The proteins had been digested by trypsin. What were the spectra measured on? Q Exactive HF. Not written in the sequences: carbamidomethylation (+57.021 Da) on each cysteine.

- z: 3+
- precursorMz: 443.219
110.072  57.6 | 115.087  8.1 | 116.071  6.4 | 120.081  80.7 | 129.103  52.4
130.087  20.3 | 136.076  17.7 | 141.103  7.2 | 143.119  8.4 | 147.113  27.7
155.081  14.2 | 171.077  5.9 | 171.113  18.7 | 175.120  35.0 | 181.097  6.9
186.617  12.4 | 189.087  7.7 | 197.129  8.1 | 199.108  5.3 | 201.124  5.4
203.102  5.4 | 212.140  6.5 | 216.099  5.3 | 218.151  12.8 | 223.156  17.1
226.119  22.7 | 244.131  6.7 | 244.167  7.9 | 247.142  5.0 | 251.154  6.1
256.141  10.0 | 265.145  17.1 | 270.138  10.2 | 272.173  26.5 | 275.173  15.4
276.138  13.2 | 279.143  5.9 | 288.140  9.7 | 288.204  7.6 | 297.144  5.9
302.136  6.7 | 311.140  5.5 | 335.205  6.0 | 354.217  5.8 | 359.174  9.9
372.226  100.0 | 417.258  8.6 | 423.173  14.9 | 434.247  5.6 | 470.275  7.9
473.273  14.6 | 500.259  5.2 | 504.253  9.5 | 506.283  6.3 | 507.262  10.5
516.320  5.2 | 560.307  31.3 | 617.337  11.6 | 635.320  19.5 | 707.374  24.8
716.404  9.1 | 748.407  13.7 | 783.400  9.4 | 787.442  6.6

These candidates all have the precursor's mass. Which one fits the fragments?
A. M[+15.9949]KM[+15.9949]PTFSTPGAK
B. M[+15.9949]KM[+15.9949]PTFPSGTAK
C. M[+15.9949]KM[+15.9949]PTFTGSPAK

Option A.

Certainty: 0.99
Fragment matches: 372.226 -> y4, 120.081 -> immonium F, 129.103 -> y1-H2O, 560.307 -> y6, 147.113 -> y1, 707.374 -> y7, 226.119 -> PGA internal, 130.087 -> y1-NH3, 275.173 -> y3, 423.173 -> b3, 473.273 -> y5, 276.138 -> b2, 218.151 -> y2, 186.617 -> y4(2+), 359.174 -> b3-CH4SO, 302.136 -> b5-H2O(2+), 212.140 -> b2-CH4SO, 354.217 -> y4-H2O, 311.140 -> b5(2+), 201.124 -> y2-NH3